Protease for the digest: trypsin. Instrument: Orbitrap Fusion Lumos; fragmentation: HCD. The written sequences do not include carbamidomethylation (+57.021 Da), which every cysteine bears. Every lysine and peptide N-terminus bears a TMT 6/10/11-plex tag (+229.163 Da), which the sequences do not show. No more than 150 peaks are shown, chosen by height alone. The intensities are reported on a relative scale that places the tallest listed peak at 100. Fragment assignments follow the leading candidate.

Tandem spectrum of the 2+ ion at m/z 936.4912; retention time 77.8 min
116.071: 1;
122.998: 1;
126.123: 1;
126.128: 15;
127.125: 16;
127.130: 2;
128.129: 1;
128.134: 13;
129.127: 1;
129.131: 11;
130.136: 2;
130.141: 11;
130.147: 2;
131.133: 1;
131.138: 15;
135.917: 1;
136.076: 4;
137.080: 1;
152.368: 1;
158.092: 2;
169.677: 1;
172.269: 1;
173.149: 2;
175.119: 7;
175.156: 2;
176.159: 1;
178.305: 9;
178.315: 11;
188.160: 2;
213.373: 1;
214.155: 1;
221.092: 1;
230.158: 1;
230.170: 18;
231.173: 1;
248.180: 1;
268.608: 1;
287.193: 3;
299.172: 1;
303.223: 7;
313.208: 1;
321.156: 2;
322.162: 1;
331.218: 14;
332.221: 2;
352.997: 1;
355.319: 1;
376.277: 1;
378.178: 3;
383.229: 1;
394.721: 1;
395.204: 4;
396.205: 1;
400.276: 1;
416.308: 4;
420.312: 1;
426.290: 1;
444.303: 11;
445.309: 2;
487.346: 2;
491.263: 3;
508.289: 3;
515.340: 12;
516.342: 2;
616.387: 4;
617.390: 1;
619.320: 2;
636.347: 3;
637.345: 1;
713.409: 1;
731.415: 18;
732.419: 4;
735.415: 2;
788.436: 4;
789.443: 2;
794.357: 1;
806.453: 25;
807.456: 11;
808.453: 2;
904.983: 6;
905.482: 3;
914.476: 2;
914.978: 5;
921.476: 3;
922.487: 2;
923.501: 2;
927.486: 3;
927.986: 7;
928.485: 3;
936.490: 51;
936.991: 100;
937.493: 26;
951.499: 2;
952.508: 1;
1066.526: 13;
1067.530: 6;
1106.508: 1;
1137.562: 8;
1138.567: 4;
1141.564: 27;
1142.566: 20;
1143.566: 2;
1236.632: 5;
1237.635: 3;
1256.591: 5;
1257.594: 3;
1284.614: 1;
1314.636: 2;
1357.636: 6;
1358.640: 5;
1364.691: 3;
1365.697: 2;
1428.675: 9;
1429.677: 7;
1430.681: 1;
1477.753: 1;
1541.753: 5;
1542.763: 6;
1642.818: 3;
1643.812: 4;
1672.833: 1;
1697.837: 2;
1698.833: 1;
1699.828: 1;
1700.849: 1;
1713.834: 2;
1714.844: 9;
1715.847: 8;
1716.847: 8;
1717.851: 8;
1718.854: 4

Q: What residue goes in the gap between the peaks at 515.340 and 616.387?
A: For a gap of 101.047, the match is threonine (T), with residue mass 101.048.

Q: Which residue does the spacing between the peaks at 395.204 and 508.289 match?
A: They sit 113.085 apart, and that matches leucine or isoleucine (L/I) (residue mass 113.084).

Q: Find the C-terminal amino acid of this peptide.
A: That is arginine (R).

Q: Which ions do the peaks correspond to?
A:
ion	m/z
y1	175.119
y3	395.204
y4	508.289
y5	636.347
y6	735.415
y7	806.453
y8	921.476
y10	1141.564
y11	1256.591
y12	1357.636
y13	1428.675
y14	1541.753
b1	331.218
b2	444.303
b3	515.340
b4	616.387
b5	731.415
b6	788.436
b7	951.499
b8	1066.526
b9	1137.562
b10	1236.632
b11	1364.691
y1-NH3	158.092
y2-NH3	321.156
y3-NH3	378.178
y4-NH3	491.263
y5-NH3	619.320
b2-H2O	426.290
b5-H2O	713.409
a1	303.223
a2	416.308
a3	487.346
a7	923.501
parent-H2O++	927.486
parent++	936.490
int GY	221.092
int AVQ	299.172
immonium Y	136.076
whole tag	230.170
tag reporter	126.123
tag reporter	126.128
tag reporter	127.125
tag reporter	127.130
tag reporter	128.129
tag reporter	128.134
tag reporter	129.127
tag reporter	129.131
tag reporter	130.136
tag reporter	130.141
tag reporter	130.147
tag reporter	131.133
tag reporter	131.138
immonium Y 13C	137.080
whole tag 13C	231.173
b1 13C	332.221
y3 13C	396.205
b2 13C	445.309
b3 13C	516.342
b4 13C	617.390
y5 13C	637.345
b5 13C	732.419
b6 13C	789.443
y7 13C	807.456
y7 13C2	808.453
y8 13C	922.487
parent++ 13C	936.991
parent++ 13C2	937.493
b7 13C	952.508
b8 13C	1067.530
b9 13C	1138.567
y10 13C	1142.566
y10 13C2	1143.566
b10 13C	1237.635
y11 13C	1257.594
y12 13C	1358.640
b11 13C	1365.697
y13 13C	1429.677
y13 13C2	1430.681
y14 13C	1542.763

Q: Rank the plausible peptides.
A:
* TLATDGYDAVQIGYR 99%

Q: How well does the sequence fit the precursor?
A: Referenced to the computed m/z of 936.4887, the error is +2.7 ppm.

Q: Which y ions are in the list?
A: y1, y3, y4, y5, y6, y7, y8, y10, y11, y12, y13 and y14.